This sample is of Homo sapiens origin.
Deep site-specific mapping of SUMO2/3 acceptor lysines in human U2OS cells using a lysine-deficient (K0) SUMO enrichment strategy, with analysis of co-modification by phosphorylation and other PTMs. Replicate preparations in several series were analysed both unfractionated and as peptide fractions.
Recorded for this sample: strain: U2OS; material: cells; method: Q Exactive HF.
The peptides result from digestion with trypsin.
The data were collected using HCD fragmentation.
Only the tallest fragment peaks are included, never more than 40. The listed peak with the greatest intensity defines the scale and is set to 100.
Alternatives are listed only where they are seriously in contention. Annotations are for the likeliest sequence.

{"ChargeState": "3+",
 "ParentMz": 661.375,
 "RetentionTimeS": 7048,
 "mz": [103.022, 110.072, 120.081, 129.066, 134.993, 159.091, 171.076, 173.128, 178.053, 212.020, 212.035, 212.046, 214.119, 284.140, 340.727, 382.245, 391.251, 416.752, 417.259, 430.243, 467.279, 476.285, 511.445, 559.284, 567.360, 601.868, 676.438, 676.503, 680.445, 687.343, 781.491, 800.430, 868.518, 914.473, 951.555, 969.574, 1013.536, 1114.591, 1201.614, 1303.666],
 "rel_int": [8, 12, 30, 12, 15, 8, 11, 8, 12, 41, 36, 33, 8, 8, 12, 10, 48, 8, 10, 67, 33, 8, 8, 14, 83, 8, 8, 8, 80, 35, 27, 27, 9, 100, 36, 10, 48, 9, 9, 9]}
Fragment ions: 430.24 -> y3+, 559.28 -> y4+, 687.34 -> y5+, 800.43 -> y6+, 914.47 -> y7+, 1013.54 -> y8+, 1114.59 -> y9+, 1201.61 -> y10+, 567.36 -> b5+, 680.45 -> b6+, 340.73 -> b6++, 781.49 -> b7+, 391.25 -> b7++, 868.52 -> b8+, 969.57 -> b9+, 382.25 -> b7-H2O++, 951.56 -> b9-H2O+, 476.29 -> b9-H2O++, 214.12 -> int VN, 284.14 -> int PW, 159.09 -> imm. W
Best hit: RLPSILTSTVNLQEPWK [secure, 99%]
Theoretical neutral mass: 1981.0997 Da
Cleavages seen: 10 of 16
Residues whose order the peaks leave open: R1-I5, P15-K17